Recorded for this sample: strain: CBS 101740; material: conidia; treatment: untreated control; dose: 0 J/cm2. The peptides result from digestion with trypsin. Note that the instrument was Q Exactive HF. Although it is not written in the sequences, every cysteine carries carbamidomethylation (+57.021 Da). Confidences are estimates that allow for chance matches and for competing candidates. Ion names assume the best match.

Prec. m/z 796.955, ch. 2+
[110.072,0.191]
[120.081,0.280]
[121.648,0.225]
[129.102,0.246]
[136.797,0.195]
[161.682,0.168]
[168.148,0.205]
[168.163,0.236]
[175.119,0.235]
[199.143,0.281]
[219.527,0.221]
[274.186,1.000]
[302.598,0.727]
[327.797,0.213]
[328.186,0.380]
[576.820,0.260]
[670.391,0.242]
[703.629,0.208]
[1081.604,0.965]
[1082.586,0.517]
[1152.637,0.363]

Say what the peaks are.
175.119	y1
274.186	y2
670.391	y6
1081.604	y10
1152.637	y11
576.820	y11++
199.143	b2
328.186	b3

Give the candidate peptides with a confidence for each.
VVEIAPAKDLPADVR - 99%

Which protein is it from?
Pyruvate carboxylase (ASPBRDRAFT_127560, A0A1L9UI34), residues 280 to 294.

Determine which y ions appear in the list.
y1, y2, y6, y10 and y11.

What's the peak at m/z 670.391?
The ion y6 gives the peak at m/z 670.391; it corresponds to the last 6 residues (LPADVR), charge 1+.